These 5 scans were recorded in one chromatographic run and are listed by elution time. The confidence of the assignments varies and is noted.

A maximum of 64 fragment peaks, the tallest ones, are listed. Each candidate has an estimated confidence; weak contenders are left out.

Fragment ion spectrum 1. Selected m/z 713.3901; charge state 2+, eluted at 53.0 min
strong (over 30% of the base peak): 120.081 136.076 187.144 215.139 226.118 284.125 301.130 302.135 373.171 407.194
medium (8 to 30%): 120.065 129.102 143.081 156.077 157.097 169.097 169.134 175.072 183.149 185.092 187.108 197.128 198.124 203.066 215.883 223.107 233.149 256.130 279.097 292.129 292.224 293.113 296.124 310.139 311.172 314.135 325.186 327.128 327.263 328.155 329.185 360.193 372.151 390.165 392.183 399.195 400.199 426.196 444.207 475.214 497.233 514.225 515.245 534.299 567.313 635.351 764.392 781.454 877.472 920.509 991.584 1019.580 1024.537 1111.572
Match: KGPAPLNLEVPQY
Est. probability: 55%
Could also be: other (confidence 45%)
Assigned peaks: {"136.076": "imm. Y", "169.097": "b2-NH3", "292.129": "y2-H2O", "293.113": "y2-NH3", "310.139": "y2", "390.165": "y3-NH3", "407.194": "y3", "920.509": "b9", "1019.580": "b10"}

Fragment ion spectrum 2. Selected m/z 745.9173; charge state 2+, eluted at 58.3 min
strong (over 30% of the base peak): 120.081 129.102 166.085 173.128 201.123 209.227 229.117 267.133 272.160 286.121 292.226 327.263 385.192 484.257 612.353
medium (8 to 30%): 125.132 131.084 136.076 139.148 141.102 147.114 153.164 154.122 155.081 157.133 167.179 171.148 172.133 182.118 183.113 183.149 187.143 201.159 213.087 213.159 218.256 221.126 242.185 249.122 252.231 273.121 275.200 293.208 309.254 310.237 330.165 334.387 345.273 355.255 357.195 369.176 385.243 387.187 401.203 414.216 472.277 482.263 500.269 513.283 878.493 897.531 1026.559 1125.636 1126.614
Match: VETGIIKPGMVVTF
Est. probability: 99%
Protein match: Elongation factor 1-alpha (AFUA_1G06390, Q4WJD2) | Residues: 300-313
Assigned peaks: {"120.081": "imm. F", "166.085": "y1", "201.123": "a2", "229.117": "b2", "249.122": "y2-H2O", "267.133": "y2", "272.160": "internal TGI", "286.121": "internal PGM", "330.165": "b3", "369.176": "b4-H2O", "385.192": "internal PGMV", "385.243": "internal TGII", "387.187": "b4", "401.203": "internal ETGI", "414.216": "internal KPGM", "472.277": "a5", "482.263": "b5-H2O", "484.257": "internal PGMVV", "500.269": "b5", "878.493": "y8", "1026.559": "b10", "1125.636": "b11"}

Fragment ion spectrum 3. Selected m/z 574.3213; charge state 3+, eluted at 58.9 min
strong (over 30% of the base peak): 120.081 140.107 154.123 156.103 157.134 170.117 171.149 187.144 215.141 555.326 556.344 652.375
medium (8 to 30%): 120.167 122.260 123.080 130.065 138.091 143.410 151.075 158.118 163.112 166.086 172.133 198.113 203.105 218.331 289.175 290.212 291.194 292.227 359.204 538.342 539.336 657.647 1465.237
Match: TLLEAIDAIEPPVRPS
Est. probability: 45%
Could also be: TLIEAIDAIEPPVRPS (confidence 45%)
These differ only by I and L, which have the same mass.
Assigned peaks for the leading candidate: {"187.144": "a2", "203.105": "y2", "215.141": "b2", "359.204": "y3", "555.326": "y5", "652.375": "y6"}

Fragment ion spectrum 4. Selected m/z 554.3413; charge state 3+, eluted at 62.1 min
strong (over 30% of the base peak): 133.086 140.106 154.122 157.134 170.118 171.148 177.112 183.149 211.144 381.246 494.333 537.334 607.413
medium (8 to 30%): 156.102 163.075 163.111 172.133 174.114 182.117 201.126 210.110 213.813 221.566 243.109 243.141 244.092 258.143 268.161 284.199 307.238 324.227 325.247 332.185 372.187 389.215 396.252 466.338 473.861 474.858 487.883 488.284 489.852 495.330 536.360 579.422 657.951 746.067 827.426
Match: IPIIGIPIQDLVNQK
Est. probability: 75%
Could also be: other (confidence 25%)
Assigned peaks: {"183.149": "a2", "211.144": "b2", "258.143": "y2-NH3", "284.199": "internal IIG", "324.227": "b3", "372.187": "y3-NH3", "381.246": "internal PIIG", "389.215": "y3", "466.338": "a5", "488.284": "y4", "494.333": "b5", "579.422": "a6", "607.413": "b6", "827.426": "y7-NH3"}

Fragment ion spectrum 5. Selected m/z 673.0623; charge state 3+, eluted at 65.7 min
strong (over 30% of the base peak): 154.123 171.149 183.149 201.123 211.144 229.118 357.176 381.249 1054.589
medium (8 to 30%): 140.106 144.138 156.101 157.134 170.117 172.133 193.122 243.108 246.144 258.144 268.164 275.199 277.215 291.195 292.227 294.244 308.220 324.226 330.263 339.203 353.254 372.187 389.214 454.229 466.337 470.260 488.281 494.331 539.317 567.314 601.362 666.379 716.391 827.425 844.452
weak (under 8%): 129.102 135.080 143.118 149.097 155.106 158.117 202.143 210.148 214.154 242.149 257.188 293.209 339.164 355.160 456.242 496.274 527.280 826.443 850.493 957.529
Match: DLQIPIIGIPIQDLVNQK
Est. probability: 99%
Protein match: Hydrophobin (AFUB_057130, B0Y4B1) | Residues: 109-126
Assigned peaks: {"129.102": "y1-H2O", "201.123": "a2", "229.118": "b2", "258.144": "y2-NH3", "268.164": "internal GIP", "324.226": "internal IPI", "339.164": "b3-H2O", "339.203": "internal QIP", "357.176": "b3", "372.187": "y3-NH3", "381.249": "internal PIIG", "389.214": "y3", "454.229": "internal PIQD", "456.242": "internal QDLV", "470.260": "b4", "488.281": "y4", "494.331": "internal PIIGI", "539.317": "a5", "567.314": "b5", "601.362": "y5", "666.379": "internal PIQDLV", "716.391": "y6", "826.443": "y7-H2O", "827.425": "y7-NH3", "844.452": "y7", "850.493": "b8", "957.529": "y8", "1054.589": "y9"}

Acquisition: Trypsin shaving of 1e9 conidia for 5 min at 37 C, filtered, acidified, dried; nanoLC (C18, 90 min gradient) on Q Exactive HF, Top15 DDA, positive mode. The peptides result from digestion with trypsin. Instrument used: Q Exactive HF.